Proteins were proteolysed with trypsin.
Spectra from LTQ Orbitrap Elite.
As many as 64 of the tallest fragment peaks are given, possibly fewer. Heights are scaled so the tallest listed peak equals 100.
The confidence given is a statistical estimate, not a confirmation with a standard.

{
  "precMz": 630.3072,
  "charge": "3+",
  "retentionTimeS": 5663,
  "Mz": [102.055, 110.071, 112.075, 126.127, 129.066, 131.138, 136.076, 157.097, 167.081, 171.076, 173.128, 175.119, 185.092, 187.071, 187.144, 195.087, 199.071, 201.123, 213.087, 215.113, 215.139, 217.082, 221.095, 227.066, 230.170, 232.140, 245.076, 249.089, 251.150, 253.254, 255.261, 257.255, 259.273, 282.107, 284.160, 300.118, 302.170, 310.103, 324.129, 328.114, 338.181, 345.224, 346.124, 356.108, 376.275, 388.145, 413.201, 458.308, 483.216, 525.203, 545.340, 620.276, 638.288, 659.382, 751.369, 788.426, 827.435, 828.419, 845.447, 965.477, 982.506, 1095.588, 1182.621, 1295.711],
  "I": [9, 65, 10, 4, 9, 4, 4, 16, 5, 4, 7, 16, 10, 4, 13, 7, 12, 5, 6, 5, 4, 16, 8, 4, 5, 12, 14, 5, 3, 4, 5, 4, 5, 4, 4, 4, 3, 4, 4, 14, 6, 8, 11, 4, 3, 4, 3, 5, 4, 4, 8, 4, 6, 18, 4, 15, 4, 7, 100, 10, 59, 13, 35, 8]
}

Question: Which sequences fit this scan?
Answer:
* M(ox)TDETISLHGENSLIGR	99%

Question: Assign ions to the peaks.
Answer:
mz,ion
102.06,imm. E
110.07,imm. H
173.13,int(IS-CO)
175.12,y1
185.09,b2-CH4SO
187.07,int(GE)
187.14,int(TI-CO)
195.09,int(HG)
199.07,int(TD-H2O)
201.12,int(IS)
215.11,y2-NH3
215.14,int(TI)
217.08,int(TD)
221.10,a2
227.07,int(DE-H2O)
232.14,y2
245.08,int(DE)
249.09,b2
251.15,int(LH)
284.16,int(TIS-H2O)
300.12,b3-CH4SO
302.17,int(TIS)
324.13,int(HGE)
328.11,int(TDE-H2O)
338.18,int(SLH)
345.22,y3
346.12,int(TDE)
388.15,int(GENS)
458.31,y4
545.34,y5
659.38,y6
788.43,y7
827.44,y8-H2O
828.42,y8-NH3
845.45,y8
965.48,y9-NH3
982.51,y9
1095.59,y10
1182.62,y11
1295.71,y12

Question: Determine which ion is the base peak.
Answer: The ion at m/z 845.447 is y8, corresponding to the last 8 residues (GENSLIGR), charge 1+.

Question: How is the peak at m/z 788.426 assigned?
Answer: m/z 788.426, ion y7, the last 7 residues (ENSLIGR), charge 1+.

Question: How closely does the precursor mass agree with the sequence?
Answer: From the calculated m/z, 630.3072, an error of +0.1 ppm follows.

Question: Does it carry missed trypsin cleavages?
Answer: Count: 0.